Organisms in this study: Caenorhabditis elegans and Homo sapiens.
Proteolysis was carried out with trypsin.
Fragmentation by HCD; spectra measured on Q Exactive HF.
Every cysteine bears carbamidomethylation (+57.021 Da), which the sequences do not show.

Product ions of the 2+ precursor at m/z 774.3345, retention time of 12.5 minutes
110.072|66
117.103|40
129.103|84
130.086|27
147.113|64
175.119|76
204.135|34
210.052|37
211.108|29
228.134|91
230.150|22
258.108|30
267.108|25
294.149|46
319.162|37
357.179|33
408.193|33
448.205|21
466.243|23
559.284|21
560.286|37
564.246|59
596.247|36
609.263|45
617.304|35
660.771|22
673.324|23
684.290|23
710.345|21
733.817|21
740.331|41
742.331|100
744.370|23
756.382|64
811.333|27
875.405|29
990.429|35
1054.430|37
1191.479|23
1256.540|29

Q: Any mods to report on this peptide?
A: Yes, it has oxidation on M12.

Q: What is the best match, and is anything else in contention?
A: VQEHDMANQSNM(+15.99)K, probability 95%

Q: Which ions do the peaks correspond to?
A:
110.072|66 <imm H>
117.103|40 <?>
129.103|84 <y1-H2O>
130.086|27 <y1-NH3>
147.113|64 <y1>
175.119|76 <?>
204.135|34 <?>
210.052|37 <?>
211.108|29 <b2-NH3>
228.134|91 <b2>
230.150|22 <y2-CH4SO>
258.108|30 <?>
267.108|25 <?>
294.149|46 <y2>
319.162|37 <?>
357.179|33 <b3>
408.193|33 <y3>
448.205|21 <?>
466.243|23 <?>
559.284|21 <y5-CH4SO>
560.286|37 <?>
564.246|59 <y10-CH4SO(2+)>
596.247|36 <y10(2+)>
609.263|45 <b5>
617.304|35 <?>
660.771|22 <y11(2+)>
673.324|23 <y6-CH4SO>
684.290|23 <?>
710.345|21 <?>
733.817|21 <?>
740.331|41 <?>
742.331|100 <precursor-CH4SO(2+)>
744.370|23 <?>
756.382|64 <?>
811.333|27 <b7>
875.405|29 <y8-CH4SO>
990.429|35 <y9-CH4SO>
1054.430|37 <y9>
1191.479|23 <y10>
1256.540|29 <y11-CH4SO>

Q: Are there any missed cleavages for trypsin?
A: Missed sites: 0.

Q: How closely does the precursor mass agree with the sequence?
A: theoretical_mz=774.3325; error=+2.6 ppm.